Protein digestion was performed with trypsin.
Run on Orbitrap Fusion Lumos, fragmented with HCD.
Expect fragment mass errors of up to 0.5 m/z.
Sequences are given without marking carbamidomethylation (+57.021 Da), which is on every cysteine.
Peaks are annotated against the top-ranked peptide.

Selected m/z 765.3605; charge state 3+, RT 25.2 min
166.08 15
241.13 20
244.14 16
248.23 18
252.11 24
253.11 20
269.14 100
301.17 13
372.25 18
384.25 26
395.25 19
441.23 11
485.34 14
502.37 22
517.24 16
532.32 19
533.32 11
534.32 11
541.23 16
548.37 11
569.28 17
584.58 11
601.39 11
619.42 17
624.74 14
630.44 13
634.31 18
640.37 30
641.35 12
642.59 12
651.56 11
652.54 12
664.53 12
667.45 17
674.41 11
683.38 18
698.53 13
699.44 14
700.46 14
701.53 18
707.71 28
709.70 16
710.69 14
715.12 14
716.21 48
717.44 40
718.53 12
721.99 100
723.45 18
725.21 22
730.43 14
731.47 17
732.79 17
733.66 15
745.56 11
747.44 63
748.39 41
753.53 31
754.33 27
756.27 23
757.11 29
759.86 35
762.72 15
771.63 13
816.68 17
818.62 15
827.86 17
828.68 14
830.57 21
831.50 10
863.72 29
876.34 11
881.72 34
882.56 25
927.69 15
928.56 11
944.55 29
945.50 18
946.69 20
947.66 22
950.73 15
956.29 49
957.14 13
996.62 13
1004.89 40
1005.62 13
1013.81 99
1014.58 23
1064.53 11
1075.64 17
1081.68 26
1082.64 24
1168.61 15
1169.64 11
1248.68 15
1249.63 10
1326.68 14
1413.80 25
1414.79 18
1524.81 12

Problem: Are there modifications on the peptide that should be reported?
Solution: Modifications to report: none.

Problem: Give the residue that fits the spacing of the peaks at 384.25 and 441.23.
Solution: Difference 56.98, in line with glycine (G) (residue mass 57.02).

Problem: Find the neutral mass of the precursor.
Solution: Subtract 1.00728 from the m/z and multiply the result by 3: 2293.060 Da.

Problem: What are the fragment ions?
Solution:
248.23 → y2
395.25 → y3
532.32 → y4
717.44 → y6
830.57 → y7
944.55 → y8
1081.68 → y9
1168.61 → y10
1326.68 → y12
1413.80 → y13
707.71 → y13^2+
771.63 → y14^2+
863.72 → y16^2+
927.69 → y17^2+
956.29 → y18^2+
1013.81 → y19^2+
721.99 → y20^3+
269.14 → b2
384.25 → b3
441.23 → b4
569.28 → b5
640.37 → b6
753.53 → b7
950.73 → b18^2+
699.44 → y6-18
241.13 → a2
641.35 → b6 isotope
718.53 → y6 isotope
831.50 → y7 isotope
945.50 → y8 isotope
1169.64 → y10 isotope
1414.79 → y13 isotope

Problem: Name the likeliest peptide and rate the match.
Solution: MHDGQALQSGTSHNLGQHFTK (99%)

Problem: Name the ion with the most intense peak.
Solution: The m/z 269.14 peak is b2, meaning the first 2 residues (MH), charge 1+.

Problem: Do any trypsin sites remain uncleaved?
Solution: None.

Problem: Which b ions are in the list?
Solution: b2, b3, b4, b5, b6, b7 and b18.

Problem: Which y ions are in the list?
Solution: y2, y3, y4, y6, y7, y8, y9, y10, y12, y13, y14, y16, y17, y18, y19 and y20.